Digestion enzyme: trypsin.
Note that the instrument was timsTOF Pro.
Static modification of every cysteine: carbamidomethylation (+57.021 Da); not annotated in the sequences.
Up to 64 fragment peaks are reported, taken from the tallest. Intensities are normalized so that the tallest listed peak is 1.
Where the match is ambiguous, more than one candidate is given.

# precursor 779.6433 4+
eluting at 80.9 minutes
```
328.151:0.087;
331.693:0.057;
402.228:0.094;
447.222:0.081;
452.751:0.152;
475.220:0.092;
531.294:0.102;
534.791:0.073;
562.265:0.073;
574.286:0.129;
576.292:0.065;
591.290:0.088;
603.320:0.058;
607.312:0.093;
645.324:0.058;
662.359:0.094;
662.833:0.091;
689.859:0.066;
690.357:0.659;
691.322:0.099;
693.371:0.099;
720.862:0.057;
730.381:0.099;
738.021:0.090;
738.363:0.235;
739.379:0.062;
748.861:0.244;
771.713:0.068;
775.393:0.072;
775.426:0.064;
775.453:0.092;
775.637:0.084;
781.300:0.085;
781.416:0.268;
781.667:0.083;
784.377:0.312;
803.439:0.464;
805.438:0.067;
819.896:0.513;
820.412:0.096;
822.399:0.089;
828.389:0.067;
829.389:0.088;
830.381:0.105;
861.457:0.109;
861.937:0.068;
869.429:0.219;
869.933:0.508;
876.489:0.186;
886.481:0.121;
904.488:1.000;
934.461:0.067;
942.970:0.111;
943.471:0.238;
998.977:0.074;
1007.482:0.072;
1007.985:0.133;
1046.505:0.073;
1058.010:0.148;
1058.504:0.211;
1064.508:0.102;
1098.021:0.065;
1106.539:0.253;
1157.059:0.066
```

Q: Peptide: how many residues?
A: Its length is 27 residues.

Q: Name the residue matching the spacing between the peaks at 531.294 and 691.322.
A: The distance between the peaks is 160.028, which fits the residue mass of cysteine (C) with carbamidomethylation, 160.031.

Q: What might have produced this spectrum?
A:
  FRETGVITPTEFVAAGDFLVHHCPTWK - firm, 99%

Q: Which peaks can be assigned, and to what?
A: int PTE (328.151), b7++ (402.228), int EFVA (447.222), b8++ (452.751), int PTEF (475.220), y4 (531.294), int PTEFV (574.286), b5 (591.290), b11-H2O++ (607.312), int PTEFVA (645.324), a6 (662.359), y10++ (662.833), b12++ (689.859), b6 (690.357), y5 (691.322), b13-H2O++ (730.381), y19+++ (738.021), b13++ (739.379), y12++ (748.861), y20+++ (771.713), precursor-NH3++++ (775.393), y13++ (784.377), b7 (803.439), y14++ (819.896), y6 (828.389), y15++ (869.429), a8 (876.489), b8-H2O (886.481), b8 (904.488), y16-NH3++ (934.461), y16++ (942.970), y16++ M+1 (943.471), y17-NH3++ (998.977), y17++ (1007.482), y17++ M+1 (1007.985), y8-H2O (1046.505), y18++ (1058.010), y18++ M+1 (1058.504), y8 (1064.508), y19-NH3++ (1098.021), y19++ (1106.539), y20++ (1157.059)

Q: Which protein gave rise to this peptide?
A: Ubiquitin-like-conjugating enzyme ATG3 (XAT740_LOCUS59519, A0A816GNI8, Adineta ricciae), residues 28 to 54 (other genes whose proteins hold it: 1).

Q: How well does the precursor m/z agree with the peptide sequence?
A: The theoretical m/z is 779.6419, which gives an error of +1.8 ppm.